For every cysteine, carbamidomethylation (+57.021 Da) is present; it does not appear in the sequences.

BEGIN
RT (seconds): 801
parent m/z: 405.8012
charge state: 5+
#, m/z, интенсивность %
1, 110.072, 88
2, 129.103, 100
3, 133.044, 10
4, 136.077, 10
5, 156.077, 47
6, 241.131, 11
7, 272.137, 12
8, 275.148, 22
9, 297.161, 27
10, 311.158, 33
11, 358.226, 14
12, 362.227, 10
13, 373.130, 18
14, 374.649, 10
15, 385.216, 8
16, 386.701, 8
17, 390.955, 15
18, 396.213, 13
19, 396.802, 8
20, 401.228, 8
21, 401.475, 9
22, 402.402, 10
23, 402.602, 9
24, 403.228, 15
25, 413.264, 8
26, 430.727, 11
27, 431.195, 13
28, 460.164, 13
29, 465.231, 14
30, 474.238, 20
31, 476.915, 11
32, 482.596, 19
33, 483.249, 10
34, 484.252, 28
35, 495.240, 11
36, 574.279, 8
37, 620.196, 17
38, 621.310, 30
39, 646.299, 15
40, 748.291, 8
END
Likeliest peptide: TRPEHLGSSAKIKCSGCH
Assignment confidence: 99%
Chemical formula: C82H137N29O27S2
Theoretical neutral mass: 2023.9680 Da
Matched intensity: 58%
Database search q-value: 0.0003
Source protein: Ubiquitin carboxyl-terminal hydrolase 22 (USP22, Q9UPT9)
Position in protein: 370-387
Species: Homo sapiens
Observed mass: 2023.970 Da
Cleavage: one end was not made by the enzyme
Peak labels: {"156.077": "y(1)", "373.130": "y(3)", "460.164": "y(4)", "620.196": "y(5)", "748.291": "y(6)", "374.649": "y(6)^2+", "431.195": "y(7)^2+", "495.240": "y(8)^2+", "574.279": "y(10)^2+", "646.299": "y(12)^2+", "484.252": "b(4)", "621.310": "b(5)", "311.158": "b(5)^2+", "396.213": "b(7)^2+", "483.249": "b(9)^2+", "241.131": "b(2)-NH3", "430.727": "b(8)-H2O^2+", "474.238": "b(9)-H2O^2+", "402.402": "precursor-NH3^5+", "110.072": "imm. H", "133.044": "imm. C(cam)", "402.602": "precursor-NH3^5+ 13C"}

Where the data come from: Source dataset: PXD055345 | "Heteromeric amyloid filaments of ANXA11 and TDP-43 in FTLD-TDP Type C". Derived from Homo sapiens. Sample details: material: prefrontal cortex, sarkosyl-insoluble filament extract; clinical group: FTLD-TDP type C; extract: sarkosyl-insoluble, chymotrypsin digest; fraction: 3. The proteins underwent chymotrypsin digestion. Acquisition details: instrument Q Exactive Plus, fragmentation HCD.